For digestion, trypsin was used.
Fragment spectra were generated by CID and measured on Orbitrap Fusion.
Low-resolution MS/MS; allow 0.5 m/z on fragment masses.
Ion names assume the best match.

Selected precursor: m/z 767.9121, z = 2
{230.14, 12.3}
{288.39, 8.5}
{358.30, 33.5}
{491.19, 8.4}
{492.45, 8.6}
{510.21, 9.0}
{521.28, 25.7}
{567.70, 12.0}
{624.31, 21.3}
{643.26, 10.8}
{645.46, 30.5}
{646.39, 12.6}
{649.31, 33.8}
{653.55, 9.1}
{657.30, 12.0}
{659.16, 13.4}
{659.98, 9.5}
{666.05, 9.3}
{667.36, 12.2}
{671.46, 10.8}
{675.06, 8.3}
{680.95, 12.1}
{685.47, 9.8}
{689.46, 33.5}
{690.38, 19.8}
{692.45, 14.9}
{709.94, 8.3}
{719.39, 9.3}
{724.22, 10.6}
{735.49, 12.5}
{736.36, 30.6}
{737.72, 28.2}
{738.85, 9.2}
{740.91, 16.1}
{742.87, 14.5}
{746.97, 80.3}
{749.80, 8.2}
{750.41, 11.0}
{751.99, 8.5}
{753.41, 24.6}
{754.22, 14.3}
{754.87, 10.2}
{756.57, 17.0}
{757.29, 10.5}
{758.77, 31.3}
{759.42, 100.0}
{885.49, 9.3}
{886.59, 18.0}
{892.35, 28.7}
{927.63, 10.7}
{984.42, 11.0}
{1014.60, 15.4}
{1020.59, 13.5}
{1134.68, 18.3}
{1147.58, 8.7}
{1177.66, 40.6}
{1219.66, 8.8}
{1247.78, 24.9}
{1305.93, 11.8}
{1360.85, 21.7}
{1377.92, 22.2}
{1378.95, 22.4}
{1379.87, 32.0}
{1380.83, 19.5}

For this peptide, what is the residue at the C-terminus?
Arginine, i.e. R.

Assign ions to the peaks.
y2 288.39
y5 643.26
y7 886.59
y8 1014.60
y9 1177.66
b1 358.30
b2 521.28
b3 649.31
b5 892.35
b6 1020.59
b7 1134.68
b8 1247.78
b9 1360.85
a4 736.36
parent-18^2 758.77

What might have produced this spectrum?
(tmt)-QYQDQQNLLR 99%

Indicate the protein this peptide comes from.
Actin binding protein (PAPYR_1004, A0ABQ8UXS3), residues 399 to 408.

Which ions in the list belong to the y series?
y2, y5, y7, y8 and y9.

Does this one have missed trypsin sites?
None were missed.